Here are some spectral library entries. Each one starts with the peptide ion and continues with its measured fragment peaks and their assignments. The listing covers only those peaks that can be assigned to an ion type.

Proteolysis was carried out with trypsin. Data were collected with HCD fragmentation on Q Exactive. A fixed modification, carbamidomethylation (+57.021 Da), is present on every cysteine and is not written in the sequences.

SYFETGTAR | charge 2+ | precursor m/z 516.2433
m/z 74.061: 1 = immonium T
m/z 84.045: 3 = immonium E-H2O
m/z 120.081: 35 = immonium F
m/z 136.075: 13 = immonium Y
m/z 173.093: 1 = internal TA
m/z 175.119: 8 = y1
m/z 223.107: 100 = a2
m/z 249.122: 9 = internal FE-CO
m/z 251.102: 21 = b2
m/z 277.117: 8 = internal FE
m/z 283.143: 3 = internal YF-CO
m/z 311.138: 1 = internal YF
m/z 347.203: 1 = y3
m/z 382.187: 2 = y7-H2O++
m/z 398.170: 2 = b3
m/z 404.224: 11 = y4
m/z 487.262: 1 = y5-H2O
m/z 488.249: 1 = y5-NH3
m/z 505.272: 32 = y5
m/z 616.303: 4 = y6-H2O
m/z 634.314: 22 = y6
m/z 763.366: 1 = y7-H2O
m/z 781.384: 34 = y7
Certainty: 99%